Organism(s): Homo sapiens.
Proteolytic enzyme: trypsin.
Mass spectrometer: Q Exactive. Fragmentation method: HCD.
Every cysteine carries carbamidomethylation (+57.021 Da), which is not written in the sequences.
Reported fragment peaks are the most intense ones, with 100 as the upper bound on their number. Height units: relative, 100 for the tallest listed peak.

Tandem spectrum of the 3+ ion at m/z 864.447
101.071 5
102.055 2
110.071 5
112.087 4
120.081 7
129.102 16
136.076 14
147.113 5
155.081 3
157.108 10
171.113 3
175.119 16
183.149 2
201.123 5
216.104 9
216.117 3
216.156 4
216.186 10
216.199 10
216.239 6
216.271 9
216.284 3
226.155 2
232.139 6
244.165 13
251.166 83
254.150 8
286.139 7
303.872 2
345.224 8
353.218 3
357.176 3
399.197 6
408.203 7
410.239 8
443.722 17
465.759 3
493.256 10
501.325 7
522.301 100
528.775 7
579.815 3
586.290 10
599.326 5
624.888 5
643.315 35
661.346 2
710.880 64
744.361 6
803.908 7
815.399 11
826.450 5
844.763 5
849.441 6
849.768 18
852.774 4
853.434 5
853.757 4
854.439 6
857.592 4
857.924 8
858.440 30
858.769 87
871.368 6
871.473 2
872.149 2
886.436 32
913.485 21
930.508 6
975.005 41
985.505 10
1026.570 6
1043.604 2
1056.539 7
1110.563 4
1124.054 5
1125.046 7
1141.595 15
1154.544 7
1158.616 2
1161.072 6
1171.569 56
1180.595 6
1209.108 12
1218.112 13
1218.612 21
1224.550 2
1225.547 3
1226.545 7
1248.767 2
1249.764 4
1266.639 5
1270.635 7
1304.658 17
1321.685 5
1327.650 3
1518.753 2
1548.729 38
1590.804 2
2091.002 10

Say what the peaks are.
y1 175.119, y2 232.139, y3 345.224, y4 501.325, y4++ 251.166, y8 930.508, y8++ 465.759, y9 1043.604, y9++ 522.301, y10 1158.616, y10++ 579.815, y11 1321.685, y11++ 661.346, y12++ 710.880, y14++ 803.908, y18++ 975.005, y21++ 1110.563, y24++ 1218.112, b7 643.315, b8 744.361, b9 815.399, b9++ 408.203, b10 886.436, b10++ 443.722, b11 985.505, b11++ 493.256, b12 1056.539, b12++ 528.775, b13 1171.569, b13++ 586.290, b14 1270.635, b16 1548.729, b21 2091.002, b22++ 1124.054, b23++ 1180.595, b24++ 1209.108, y1-H2O 157.108, y5-NH3 599.326, y7-NH3 826.450, y8-NH3 913.485, y9-NH3 1026.570, y10-NH3 1141.595, y11-NH3 1304.658, y13-NH3 1518.753, b9-H2O++ 399.197, b13-NH3 1154.544, p-H2O+++ 858.440, p-NH3+++ 858.769, int. AV 171.113, int. IS 201.123, int. VAD 286.139, int. AVAD 357.176, immonium R-NH3 112.087, immonium Y 136.076, y24++ M+1 1218.612

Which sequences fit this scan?
RGTGGVDTAAVADVYDISNIDRIGR, near certain, 99%